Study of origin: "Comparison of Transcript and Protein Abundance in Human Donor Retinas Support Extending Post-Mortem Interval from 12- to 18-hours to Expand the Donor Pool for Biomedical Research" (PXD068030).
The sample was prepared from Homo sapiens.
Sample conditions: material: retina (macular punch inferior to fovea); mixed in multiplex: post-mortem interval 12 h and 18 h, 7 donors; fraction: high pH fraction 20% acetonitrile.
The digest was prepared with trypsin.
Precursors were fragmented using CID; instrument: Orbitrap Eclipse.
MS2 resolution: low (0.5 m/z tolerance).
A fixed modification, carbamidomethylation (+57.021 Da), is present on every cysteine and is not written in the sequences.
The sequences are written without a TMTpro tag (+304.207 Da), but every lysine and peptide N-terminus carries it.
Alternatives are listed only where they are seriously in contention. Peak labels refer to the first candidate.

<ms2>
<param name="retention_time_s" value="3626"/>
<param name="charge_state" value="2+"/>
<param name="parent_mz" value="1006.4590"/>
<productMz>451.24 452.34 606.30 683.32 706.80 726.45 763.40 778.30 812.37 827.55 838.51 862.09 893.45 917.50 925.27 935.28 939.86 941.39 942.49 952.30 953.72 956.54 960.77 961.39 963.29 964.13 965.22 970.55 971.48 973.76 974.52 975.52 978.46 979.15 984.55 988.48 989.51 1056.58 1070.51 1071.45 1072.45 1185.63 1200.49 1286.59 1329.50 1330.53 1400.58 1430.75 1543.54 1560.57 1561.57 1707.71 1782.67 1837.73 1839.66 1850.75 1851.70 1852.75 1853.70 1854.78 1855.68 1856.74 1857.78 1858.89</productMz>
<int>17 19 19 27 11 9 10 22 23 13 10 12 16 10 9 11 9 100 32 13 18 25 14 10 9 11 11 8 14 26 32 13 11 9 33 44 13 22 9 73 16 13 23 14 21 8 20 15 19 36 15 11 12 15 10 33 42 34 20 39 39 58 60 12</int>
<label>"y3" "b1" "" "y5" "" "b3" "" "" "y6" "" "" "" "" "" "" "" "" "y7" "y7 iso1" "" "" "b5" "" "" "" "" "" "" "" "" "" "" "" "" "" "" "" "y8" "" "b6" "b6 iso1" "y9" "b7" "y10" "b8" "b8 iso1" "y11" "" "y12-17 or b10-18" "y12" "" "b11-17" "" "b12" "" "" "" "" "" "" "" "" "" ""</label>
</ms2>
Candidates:
1. FCNTEDEETMYLR [99%]
Calculated monoisotopic mass: 2010.8988 Da | Bonds covered: 10 of 12 | From protein: STING ER exit protein (STEEP1, Q9H5V9) | Position in protein: 68-80 | Species: Homo sapiens | Precursor neutral mass: 2010.903 Da